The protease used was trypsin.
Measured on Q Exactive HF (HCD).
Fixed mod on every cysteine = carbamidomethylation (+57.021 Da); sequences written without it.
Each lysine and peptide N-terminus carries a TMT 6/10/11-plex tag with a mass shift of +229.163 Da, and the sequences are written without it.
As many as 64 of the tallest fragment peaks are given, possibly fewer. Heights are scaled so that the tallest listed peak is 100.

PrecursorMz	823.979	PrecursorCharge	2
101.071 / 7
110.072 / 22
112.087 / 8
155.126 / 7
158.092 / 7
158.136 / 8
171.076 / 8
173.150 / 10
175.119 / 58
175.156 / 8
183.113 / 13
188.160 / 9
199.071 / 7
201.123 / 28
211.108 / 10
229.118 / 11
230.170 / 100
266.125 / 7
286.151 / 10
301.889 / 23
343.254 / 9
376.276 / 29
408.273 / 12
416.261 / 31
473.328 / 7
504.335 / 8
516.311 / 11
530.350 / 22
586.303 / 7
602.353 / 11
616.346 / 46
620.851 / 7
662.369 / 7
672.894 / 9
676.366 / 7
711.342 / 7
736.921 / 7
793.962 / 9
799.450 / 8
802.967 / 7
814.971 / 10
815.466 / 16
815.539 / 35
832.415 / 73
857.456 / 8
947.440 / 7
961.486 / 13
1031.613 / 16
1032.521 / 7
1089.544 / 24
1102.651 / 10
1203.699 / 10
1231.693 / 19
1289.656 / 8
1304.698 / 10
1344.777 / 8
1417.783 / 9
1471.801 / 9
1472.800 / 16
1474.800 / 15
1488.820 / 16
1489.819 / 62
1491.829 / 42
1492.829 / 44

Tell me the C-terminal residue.
Arginine (R)

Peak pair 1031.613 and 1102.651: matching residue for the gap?
A difference of 71.038 is observed; it matches alanine (A), residue mass 71.037.

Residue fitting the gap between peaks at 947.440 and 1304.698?
The residue matching the gap of 357.258 is lysine (K) with a TMT 6/10/11-plex tag, residue mass 357.258.

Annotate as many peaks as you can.
y1 +R	175.12
y3 +LQ	416.26
y5 +AE	616.35
y7 +SE	832.42
y8 +D	947.44
y9 +K	1304.70
b1 +L	343.25
b3 +KD	815.54
b5 +SE	1031.61
b5++	516.31
b6 +A	1102.65
b7 +E	1231.69
b8 +L	1344.78
b8++	672.89
b9++ +Q	736.92
y1-NH3	158.09
y2-NH3	286.15
a7	1203.70
p-H2O++	814.97
p-NH3++	815.47
immonium Q	101.07
immonium R-NH3	112.09
intact tag	230.17

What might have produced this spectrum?
LKDSEAELQR, probability 0.99